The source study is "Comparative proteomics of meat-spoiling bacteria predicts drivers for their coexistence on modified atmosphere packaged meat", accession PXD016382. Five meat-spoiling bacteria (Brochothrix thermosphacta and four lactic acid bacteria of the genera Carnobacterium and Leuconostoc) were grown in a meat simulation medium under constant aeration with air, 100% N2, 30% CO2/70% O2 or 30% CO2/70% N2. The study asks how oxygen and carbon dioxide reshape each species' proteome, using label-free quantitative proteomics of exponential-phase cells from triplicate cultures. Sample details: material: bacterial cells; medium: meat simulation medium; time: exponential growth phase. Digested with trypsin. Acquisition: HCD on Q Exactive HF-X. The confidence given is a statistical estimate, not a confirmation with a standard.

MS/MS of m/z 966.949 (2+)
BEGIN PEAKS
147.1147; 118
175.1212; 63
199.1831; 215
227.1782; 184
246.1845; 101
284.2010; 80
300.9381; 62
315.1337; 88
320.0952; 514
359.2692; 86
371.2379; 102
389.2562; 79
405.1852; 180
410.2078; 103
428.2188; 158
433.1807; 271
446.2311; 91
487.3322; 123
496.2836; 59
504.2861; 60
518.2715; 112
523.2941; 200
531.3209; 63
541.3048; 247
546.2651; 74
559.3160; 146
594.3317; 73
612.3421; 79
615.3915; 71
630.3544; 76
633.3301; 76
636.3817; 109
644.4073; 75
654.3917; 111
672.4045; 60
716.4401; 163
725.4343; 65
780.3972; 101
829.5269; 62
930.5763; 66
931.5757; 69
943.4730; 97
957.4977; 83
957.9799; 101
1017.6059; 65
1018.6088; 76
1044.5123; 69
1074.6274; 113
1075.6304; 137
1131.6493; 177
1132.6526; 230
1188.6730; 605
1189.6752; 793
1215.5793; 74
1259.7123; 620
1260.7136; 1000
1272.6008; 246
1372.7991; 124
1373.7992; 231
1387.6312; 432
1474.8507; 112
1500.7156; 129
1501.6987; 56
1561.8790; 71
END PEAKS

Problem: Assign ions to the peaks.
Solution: y1 +R 175.12; y3 +TI 389.26; y4 +D 504.29; y5 +E 633.33; y6 +F 780.40; y7 +Y 943.47; y8 +T 1044.51; y10 +GN 1215.58; y11 +G 1272.60; y12 +D 1387.63; y13 +I 1500.72; b3 +GDM(ox) 320.10; b4 +L 433.18; b5 +I 546.27; a4 405.19; a5 518.27

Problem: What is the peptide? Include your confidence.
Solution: GDM(ox)LIDGGNTYFEDTIR, 0.99
Another precursor seems to contribute: LLGSSTIAGGGSTLTQQLVK, charge 2, m/z 966.05; its peaks: y1 147.11; b2 227.18; y2 246.18; b3 284.20; y3 359.27; y4 487.33; b6 559.32; y5 615.39; b7 672.40; y6 716.44; y7 829.53; y8 930.58; y9 1017.61; y10 1074.63; y11 1131.65; y12 1188.67; y13 1259.71; y14 1372.80